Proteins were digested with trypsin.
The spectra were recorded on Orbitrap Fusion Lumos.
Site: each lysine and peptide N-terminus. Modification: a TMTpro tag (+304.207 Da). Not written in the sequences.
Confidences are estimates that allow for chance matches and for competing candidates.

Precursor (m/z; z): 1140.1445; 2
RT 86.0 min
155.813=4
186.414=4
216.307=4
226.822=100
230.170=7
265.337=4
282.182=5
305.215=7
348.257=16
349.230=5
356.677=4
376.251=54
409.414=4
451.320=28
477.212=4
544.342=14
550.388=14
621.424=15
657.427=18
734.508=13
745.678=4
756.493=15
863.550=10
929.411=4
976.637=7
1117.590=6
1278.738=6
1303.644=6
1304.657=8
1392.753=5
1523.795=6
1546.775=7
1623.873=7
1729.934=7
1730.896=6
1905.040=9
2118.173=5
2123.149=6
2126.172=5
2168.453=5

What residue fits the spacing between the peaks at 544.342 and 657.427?
Taking the difference yields 113.085, in agreement with leucine or isoleucine (L/I), residue mass 113.084.

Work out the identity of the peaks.
282.182 (internal PAI), 305.215 (cleaved tag), 348.257 (a1), 376.251 (b1), 451.320 (y1), 544.342 (b3), 550.388 (y2), 621.424 (y3), 657.427 (b4), 734.508 (y4), 756.493 (b5), 863.550 (y5), 976.637 (y6), 1117.590 (b8), 1303.644 (b10), 1304.657 (b10 iso1), 1392.753 (y10), 1523.795 (y11)

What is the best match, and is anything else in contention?
APAIVMDDADLELAVK
Conf.: 99%

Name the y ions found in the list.
y1, y2, y3, y4, y5, y6, y10 and y11.

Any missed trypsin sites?
No missed sites.

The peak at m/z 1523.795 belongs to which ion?
The ion y11 gives the peak at m/z 1523.795; it corresponds to the last 11 residues (MDDADLELAVK), charge 1+.

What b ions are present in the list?
b1, b3, b4, b5, b8 and b10.